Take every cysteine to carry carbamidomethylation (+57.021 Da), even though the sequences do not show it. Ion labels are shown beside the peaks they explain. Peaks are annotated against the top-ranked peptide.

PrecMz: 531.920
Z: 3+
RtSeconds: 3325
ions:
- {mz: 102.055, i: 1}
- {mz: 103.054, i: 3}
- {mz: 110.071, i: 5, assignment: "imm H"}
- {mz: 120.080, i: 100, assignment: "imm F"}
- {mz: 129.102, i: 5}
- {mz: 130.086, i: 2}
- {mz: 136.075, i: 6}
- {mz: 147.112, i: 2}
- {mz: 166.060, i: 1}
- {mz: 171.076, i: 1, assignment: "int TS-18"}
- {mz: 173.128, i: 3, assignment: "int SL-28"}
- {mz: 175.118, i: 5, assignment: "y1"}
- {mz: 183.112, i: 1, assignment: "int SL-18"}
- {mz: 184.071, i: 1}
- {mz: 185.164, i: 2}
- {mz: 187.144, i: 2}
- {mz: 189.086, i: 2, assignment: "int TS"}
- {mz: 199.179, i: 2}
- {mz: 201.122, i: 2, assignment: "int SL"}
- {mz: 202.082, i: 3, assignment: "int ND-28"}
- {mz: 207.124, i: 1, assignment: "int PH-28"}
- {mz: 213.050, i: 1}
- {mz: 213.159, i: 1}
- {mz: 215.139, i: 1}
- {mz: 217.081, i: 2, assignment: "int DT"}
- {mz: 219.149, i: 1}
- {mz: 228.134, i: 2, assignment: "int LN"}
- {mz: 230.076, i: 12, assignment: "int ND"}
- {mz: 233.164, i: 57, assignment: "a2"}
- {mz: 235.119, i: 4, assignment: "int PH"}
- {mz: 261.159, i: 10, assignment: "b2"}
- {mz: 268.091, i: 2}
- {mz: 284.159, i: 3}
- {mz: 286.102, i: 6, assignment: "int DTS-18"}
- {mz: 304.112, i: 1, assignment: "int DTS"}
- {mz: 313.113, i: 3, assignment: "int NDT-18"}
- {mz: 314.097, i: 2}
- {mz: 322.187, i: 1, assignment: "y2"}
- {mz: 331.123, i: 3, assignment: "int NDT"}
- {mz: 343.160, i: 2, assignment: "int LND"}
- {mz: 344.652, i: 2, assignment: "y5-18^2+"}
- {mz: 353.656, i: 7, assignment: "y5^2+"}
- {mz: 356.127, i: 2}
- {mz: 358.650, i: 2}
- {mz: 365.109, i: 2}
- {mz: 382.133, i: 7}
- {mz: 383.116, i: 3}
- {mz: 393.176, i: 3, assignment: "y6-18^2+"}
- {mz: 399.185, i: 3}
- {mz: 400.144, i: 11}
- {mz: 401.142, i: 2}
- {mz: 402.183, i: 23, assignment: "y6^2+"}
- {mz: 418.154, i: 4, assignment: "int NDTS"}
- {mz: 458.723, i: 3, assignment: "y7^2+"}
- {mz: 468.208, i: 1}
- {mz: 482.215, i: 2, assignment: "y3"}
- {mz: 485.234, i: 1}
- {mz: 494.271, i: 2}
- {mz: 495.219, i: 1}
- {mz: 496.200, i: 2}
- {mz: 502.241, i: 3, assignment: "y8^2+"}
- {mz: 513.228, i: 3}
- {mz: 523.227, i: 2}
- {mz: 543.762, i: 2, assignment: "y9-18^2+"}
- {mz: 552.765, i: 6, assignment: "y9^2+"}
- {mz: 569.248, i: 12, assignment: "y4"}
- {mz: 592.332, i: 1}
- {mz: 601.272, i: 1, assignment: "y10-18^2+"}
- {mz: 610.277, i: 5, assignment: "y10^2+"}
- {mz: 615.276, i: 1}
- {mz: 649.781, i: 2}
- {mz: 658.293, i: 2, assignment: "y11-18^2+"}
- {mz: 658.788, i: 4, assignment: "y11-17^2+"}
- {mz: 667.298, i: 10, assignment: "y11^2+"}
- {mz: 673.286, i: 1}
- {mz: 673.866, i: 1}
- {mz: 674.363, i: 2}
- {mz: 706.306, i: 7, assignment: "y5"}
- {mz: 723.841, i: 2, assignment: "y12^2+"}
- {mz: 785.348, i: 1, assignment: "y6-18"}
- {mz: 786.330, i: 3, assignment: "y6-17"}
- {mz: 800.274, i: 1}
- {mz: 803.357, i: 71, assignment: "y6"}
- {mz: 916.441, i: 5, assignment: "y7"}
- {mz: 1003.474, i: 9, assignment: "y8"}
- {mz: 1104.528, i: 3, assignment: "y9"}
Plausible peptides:
- FLNDTSLPHSCFR: near certain
Formula: C70H104N20O21S; Theoretical neutral mass: 1592.7406 Da; Backbone bonds with an ion: 12 of 12; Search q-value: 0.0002; Species: Homo sapiens

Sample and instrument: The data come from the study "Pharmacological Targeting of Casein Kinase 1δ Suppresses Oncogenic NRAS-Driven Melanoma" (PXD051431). Source species: Homo sapiens. Experimental condition: material: cells; treatment: bait: FLAG-S-USP46; extract: tandem affinity purification (anti-FLAG then S-protein). Digest: trypsin. The mass spectrometer used was Q Exactive, with HCD as the fragmentation method.